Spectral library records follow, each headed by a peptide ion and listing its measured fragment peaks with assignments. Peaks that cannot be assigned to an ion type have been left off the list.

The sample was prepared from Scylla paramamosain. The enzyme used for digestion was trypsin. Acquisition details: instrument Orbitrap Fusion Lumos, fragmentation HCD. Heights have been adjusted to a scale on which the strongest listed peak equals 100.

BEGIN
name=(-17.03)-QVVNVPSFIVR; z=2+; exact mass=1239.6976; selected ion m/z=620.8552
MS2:
101.071; 5 immonium Q
112.087; 3 immonium R-NH3
120.081; 47 immonium F
158.092; 4 y1-NH3
175.119; 26 y1
183.113; 3 a2
274.188; 4 y2
282.181; 5 a3
310.176; 10 b3
314.149; 6 int PSF-H2O
332.160; 10 int PSF
396.222; 4 a4
424.217; 6 b4
445.245; 7 int PSFI
523.287; 7 b5
534.338; 4 y4
544.312; 3 int PSFIV
701.395; 3 y6-NH3
718.423; 100 y6
817.488; 13 y7
931.536; 8 y8
END
Assignment confidence: very high, 99%

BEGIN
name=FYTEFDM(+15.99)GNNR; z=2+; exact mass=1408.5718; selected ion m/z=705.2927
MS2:
102.055; 6 immonium E
112.087; 4 immonium R-NH3
120.081; 84 immonium F
136.076; 100 immonium Y
158.092; 8 y1-NH3
175.119; 35 y1
272.135; 5 y2-NH3
283.144; 60 a2
289.162; 6 y2
311.139; 14 b2
386.178; 4 y3-NH3
394.176; 9 b3-H2O
443.199; 4 y4-NH3
460.226; 18 y4
543.263; 59 y5-CH4SO
607.261; 11 y5
658.289; 29 y6-CH4SO
722.289; 9 y6
805.358; 45 y7-CH4SO
869.354; 8 y7
934.399; 25 y8-CH4SO
998.399; 5 y8
1035.448; 55 y9-CH4SO
1099.447; 7 y9
1198.511; 4 y10-CH4SO
END
Assignment confidence: very high, 99%

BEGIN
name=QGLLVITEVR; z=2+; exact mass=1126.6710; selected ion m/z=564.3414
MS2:
101.071; 15 a1
102.055; 12 immonium E
112.087; 10 immonium R-NH3
158.092; 23 a2
168.077; 26 b2-H2O
175.119; 81 y1
186.087; 23 b2
257.161; 11 y2-NH3
274.187; 44 y2
281.160; 18 b3-H2O
282.145; 24 b3-NH3
284.197; 10 int GLL
299.171; 36 b3
394.244; 13 b4-H2O
504.278; 35 y4
555.336; 17 precursor-H2O²⁺
617.361; 100 y5
716.430; 89 y6
829.514; 69 y7
942.598; 25 y8
999.615; 20 y9
END
Assignment confidence: very high, 99%